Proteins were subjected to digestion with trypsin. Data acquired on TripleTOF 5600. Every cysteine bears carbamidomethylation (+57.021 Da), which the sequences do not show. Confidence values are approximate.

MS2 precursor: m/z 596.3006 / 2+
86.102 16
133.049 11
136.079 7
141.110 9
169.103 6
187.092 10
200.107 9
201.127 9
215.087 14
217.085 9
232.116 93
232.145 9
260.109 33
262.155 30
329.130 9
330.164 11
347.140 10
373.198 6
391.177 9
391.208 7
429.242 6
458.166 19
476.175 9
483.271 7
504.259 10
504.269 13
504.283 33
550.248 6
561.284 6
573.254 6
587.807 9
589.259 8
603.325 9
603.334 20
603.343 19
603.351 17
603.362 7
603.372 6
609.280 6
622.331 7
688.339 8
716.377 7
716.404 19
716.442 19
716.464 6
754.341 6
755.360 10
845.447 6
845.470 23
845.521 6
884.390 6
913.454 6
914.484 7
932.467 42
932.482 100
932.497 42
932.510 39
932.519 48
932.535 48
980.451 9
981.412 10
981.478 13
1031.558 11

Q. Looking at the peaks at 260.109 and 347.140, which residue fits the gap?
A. The difference is 87.031, which corresponds to serine (S), residue mass 87.032.

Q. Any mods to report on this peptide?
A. No modifications to list.

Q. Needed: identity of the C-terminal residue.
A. Arginine, i.e. R.

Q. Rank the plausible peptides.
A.
- CVSELVIESR, almost certain

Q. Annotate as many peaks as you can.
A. 232.116 = a2, 260.109 = b2, 262.155 = y2, 329.130 = b3-H2O, 347.140 = b3, 458.166 = b4-H2O, 476.175 = b4, 504.283 = y4, 589.259 = b5, 603.343 = y5, 688.339 = b6, 716.442 = y6, 845.470 = y7, 914.484 = y8-H2O, 932.510 = y8, 1031.558 = y9

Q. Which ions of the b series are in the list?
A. b2, b3, b4, b5 and b6.

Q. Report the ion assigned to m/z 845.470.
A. The peak at m/z 845.470 is y7: the last 7 residues (ELVIESR), charge 1+.

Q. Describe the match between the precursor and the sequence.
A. Calculated m/z: 596.3055; error: -8.3 ppm.